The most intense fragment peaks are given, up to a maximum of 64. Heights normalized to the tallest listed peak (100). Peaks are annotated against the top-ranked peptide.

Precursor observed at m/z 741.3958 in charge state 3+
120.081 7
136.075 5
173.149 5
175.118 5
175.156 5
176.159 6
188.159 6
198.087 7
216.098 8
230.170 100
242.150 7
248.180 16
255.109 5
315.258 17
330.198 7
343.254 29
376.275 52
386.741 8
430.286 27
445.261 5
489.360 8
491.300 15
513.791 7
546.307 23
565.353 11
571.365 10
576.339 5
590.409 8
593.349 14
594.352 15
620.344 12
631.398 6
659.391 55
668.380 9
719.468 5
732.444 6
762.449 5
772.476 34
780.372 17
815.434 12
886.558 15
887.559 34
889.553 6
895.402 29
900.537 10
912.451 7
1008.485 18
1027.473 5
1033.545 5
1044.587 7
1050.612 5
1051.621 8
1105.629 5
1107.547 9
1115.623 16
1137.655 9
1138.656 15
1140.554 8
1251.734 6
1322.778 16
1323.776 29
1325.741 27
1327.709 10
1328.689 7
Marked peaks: internal-SGA-H2O 198.087, internal-SGA 216.098, cleaved tag 230.170, y1 376.275, b2 445.261, y2 491.300, b3 546.307, y3 620.344, a4 631.398, b4 659.391, b5 772.476, y4 780.372, y5 895.402, b6 900.537, y6 1008.485, b8 1044.587, y7 1107.547, b9 1115.623
Proposed sequence: (tmt)-SQTIIQSGAVIDC(cam)EDK(tmt) - very high, 99%
Elemental formula: C88[13C]8H162N22[15N]2O33S
Monoisotopic mass: 2221.1666 Da
Share of listed intensity explained: 47%
Protein: Serine/threonine-protein phosphatase 6 regulatory ankyrin repeat subunit A (ANKRD28, O15084)
Precursor neutral mass: 2221.166 Da

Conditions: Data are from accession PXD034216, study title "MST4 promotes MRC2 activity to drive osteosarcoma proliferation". Species: Homo sapiens. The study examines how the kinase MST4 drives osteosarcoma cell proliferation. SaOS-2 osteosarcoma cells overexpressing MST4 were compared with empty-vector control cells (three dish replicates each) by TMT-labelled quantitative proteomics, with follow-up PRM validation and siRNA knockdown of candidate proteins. enzyme=trypsin. Run on Orbitrap Fusion, fragmented with HCD.